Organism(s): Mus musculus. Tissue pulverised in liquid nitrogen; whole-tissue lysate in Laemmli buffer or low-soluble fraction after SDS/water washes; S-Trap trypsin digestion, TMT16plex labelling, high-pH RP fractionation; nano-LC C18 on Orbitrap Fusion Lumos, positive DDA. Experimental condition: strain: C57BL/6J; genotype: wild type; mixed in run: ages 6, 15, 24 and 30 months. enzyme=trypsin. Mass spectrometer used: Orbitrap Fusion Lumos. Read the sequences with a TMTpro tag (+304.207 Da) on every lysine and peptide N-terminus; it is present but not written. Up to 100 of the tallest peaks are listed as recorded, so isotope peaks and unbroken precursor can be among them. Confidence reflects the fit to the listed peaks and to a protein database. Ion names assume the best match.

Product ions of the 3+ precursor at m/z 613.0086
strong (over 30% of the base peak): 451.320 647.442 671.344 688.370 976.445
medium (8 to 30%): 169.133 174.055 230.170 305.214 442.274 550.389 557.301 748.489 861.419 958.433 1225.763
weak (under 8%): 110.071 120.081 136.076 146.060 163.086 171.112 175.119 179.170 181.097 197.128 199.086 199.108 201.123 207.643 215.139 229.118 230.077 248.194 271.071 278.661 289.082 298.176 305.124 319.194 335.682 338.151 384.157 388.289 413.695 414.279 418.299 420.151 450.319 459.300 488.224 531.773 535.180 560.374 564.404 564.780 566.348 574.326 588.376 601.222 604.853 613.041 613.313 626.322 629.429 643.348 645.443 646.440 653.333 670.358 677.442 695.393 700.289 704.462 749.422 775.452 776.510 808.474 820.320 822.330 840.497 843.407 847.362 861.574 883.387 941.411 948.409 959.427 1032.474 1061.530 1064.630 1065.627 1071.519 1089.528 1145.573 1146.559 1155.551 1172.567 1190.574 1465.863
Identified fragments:
y(1) 451.320
y(2) 550.389
y(3) 647.442
y(4) 748.489
y(5) 861.574
b(1) 442.274
b(2) 557.301
b(3) 671.344
b(4) 861.419
b(5) 976.445
b(6) 1089.528
b(7) 1190.574
y(3)-H2O 629.429
b(3)-H2O 653.333
b(4)-H2O 843.407
b(5)-H2O 958.433
b(6)-H2O 1071.519
b(7)-H2O 1172.567
a(1) 414.279
a(3) 643.348
a(6) 1061.530
internal PV-CO 169.133
internal TP-CO 171.112
internal TP-H2O 181.097
internal PV 197.128
internal TP 199.108
internal DL-CO 201.123
internal LT 215.139
internal DL 229.118
internal DN 230.077
internal TPV 298.176
internal NW[Trp->Kynurenin] 305.124
internal DNW[Trp->Kynurenin] 420.151
internal DNW[Trp->Kynurenin]D 535.180
imm H 110.071
tag ion 305.214
Proposed sequence: HDNW[Trp->Kynurenin]DLTPVK, probability 0.90
Molecular formula: C70[13C]14H131N17[15N]4O24 | Monoisotopic mass: 1836.0027 Da | Mass error: +0.7 ppm | Explained intensity: 71% | Protein match: Serum paraoxonase/lactonase 3 (Pon3, Q62087) | Residues: 250-259 | Taxon: Mus musculus | Neutral mass: 1836.004 Da | Order taken from the database: none